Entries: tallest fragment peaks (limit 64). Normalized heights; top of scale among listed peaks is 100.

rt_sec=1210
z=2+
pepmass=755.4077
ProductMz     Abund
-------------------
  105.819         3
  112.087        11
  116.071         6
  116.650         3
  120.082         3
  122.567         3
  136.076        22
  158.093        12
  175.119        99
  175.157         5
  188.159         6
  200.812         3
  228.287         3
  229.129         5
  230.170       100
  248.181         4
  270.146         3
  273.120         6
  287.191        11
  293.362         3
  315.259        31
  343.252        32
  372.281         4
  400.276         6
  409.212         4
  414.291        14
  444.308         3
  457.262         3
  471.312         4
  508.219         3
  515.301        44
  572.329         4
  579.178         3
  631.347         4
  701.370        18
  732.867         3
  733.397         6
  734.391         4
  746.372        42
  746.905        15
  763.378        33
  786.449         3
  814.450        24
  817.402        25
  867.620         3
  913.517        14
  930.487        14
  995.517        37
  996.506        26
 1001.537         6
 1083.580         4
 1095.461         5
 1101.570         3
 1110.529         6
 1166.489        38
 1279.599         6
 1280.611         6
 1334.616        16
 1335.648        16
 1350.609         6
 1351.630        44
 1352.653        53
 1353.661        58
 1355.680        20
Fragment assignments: 175.119 y1 +R | 409.212 y3 +YA | 995.517 y9 | 1110.529 y10 +D | 287.191 b1 +(+229.16)-G | 400.276 b2 +I | 515.301 b3 +D | 572.329 b4 +G | 701.370 b5 +E | 814.450 b6 +I | 913.517 b7 +V | 158.093 y1-NH3 | 229.129 y2-NH3 | 1083.580 b9-H2O | 372.281 a2 | 786.449 a6 | 746.905 p-NH3(2+) | 112.087 Imm-R-NH3 | 136.076 Imm-Y | 230.170 cleaved tag
Suggested sequence: (+229.16)-GIDGEIVSTYAR (confidence 0.99)
Mods: a TMT 6/10/11-plex tag on the N-terminus; Monoisotopic mass: 1508.8038 Da; Explained intensity: 43%; Cleavages seen: 9 of 11; Observed mass: 1508.801 Da; Order taken from the database: S8-T9, Y10-A11
Likely interfering peptide: (+229.16)-IAGC(+57.02)DALASMDR, charge 2, m/z 754.87; its peaks: 414.291 b2 | 471.312 b3 | 508.219 y4 | 631.347 b4 | 746.372 b5 | 763.378 y7 | 817.402 b6 | 930.487 b7 | 1095.461 y10 | 1166.489 y11

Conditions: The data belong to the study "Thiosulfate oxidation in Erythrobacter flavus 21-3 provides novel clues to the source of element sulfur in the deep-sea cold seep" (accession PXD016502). Biological source: Qipengyuania flava. Recorded for this sample: strain: 21-3; genome: CP032228; material: cells; genotype: wild type; medium: 2216E marine broth in artificial seawater. Digestion was done with trypsin. The mass spectrometer used was Q Exactive Plus, with HCD as the fragmentation method.